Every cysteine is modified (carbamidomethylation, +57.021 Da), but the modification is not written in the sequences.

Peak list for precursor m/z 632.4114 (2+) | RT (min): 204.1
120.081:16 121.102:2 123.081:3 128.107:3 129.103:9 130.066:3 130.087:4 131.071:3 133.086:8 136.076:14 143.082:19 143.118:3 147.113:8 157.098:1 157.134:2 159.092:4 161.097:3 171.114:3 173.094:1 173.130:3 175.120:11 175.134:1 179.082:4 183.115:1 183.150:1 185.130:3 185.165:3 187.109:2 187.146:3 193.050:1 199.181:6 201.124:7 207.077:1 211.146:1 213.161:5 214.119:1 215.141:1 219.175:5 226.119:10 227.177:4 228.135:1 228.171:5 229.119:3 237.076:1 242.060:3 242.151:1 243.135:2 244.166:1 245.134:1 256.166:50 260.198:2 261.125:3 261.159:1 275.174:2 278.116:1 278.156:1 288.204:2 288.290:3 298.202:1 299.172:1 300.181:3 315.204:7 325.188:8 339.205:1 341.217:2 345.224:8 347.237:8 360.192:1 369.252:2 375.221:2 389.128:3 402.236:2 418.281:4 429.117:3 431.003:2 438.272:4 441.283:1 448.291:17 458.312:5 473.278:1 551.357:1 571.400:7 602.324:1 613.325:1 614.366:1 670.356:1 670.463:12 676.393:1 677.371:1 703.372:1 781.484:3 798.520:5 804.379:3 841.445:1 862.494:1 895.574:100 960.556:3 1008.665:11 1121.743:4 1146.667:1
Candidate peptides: {"(carb)-VILPQVLLGLR": "high"}
Modified residues: carbamylation on the N-terminus
Molecular formula: C59H106N16O14
Matched intensity: 61%
Bonds covered: 10 of 10
Stretches of unproven order: none
Annotated peaks:
895.574 → y8
256.166 → b2
143.082 → b1
448.291 → y8 2+
670.463 → y6
1008.665 → y9
175.120 → y1
226.119 → internal PQ
345.224 → y3
325.188 → internal PQV
571.400 → y5
199.181 → internal IL-CO
798.520 → y7
213.161 → internal VL
458.312 → y4
228.171 → a2
1121.743 → y10
438.272 → internal LPQV
227.177 → internal IL
185.165 → internal VL-CO
171.114 → internal LG
143.118 → internal LG-CO
341.217 → internal QVL
288.204 → y2
369.252 → b3
183.150 → internal LP-CO
339.205 → internal LPQ
211.146 → internal LP
551.357 → internal PQVLL
228.135 → internal QV
441.283 → y4-NH3

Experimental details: Derived from Homo sapiens. Experimental condition: run type: fraction series; strain: HEK293; material: cells; dose: 250 µg peptide; fraction: 05. Digest: trypsin. Ion dissociation was performed by HCD.